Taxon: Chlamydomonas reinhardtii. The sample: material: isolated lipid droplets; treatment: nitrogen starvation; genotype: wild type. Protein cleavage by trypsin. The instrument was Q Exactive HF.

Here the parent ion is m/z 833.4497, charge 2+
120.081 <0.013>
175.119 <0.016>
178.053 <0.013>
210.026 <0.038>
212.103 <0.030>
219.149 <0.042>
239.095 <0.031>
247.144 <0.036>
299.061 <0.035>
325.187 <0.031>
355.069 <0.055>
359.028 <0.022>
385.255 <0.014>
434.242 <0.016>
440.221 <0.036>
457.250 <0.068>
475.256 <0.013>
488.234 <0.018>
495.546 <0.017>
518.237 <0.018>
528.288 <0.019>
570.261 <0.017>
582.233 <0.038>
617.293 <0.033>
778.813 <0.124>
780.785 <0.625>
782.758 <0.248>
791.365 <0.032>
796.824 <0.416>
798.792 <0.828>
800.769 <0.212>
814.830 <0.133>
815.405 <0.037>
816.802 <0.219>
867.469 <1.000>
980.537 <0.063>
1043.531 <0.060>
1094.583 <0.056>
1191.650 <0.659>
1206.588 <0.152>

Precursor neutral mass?
1664.885 Da, found by subtracting 1.00728 from the m/z and multiplying the difference by 2.

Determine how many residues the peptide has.
15 residues in total.

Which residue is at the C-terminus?
Residue: arginine (R).

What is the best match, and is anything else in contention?
VFLDPNLPELAPGQR (very strong, 99%)

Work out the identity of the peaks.
y1: 175.119
y4: 457.250
y5: 528.288
y8: 867.469
y8(2+): 434.242
y10: 1094.583
y11: 1191.650
b2: 247.144
b4: 475.256
y4-NH3: 440.221
a2: 219.149
int PNL: 325.187
imm. F: 120.081

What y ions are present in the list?
y1, y4, y5, y8, y10 and y11.